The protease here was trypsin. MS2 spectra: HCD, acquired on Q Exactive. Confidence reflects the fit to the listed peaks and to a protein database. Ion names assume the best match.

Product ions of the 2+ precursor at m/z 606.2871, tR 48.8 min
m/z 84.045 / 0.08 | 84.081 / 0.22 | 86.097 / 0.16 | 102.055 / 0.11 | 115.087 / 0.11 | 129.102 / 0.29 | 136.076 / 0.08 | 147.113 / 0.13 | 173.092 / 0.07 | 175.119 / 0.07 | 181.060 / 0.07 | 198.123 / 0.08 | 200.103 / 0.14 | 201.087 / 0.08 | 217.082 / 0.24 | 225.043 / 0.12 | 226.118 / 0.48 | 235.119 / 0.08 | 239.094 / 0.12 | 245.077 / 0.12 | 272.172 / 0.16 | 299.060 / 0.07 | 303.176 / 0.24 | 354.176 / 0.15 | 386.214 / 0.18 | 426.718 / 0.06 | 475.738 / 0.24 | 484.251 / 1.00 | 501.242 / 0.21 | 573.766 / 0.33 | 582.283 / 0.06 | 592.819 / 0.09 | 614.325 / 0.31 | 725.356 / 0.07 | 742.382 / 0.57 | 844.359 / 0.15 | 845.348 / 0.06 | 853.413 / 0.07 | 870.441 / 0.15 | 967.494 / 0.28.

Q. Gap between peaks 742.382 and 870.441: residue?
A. The distance between the peaks is 128.059, which fits the residue mass of glutamine (Q), 128.059.

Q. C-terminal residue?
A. Arginine, i.e. R.

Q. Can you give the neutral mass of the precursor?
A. 1210.560 Da, found by subtracting 1.00728 from the m/z and multiplying the difference by 2.

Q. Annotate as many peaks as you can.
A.
175.119	y1
272.172	y2
386.214	y3
501.242	y4
614.325	y5
742.382	y6
870.441	y7
967.494	y8
484.251	y8 2+
245.077	b2
725.356	y6-NH3
853.413	y7-NH3
426.718	y7-H2O 2+
475.738	y8-NH3 2+
217.082	a2
198.123	int PQ-CO
226.118	int PQ
354.176	int PQQ
84.045	imm. E-H2O
86.097	imm. L/I
102.055	imm. E

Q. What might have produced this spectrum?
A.
1) DEPQQLDNPR 0.99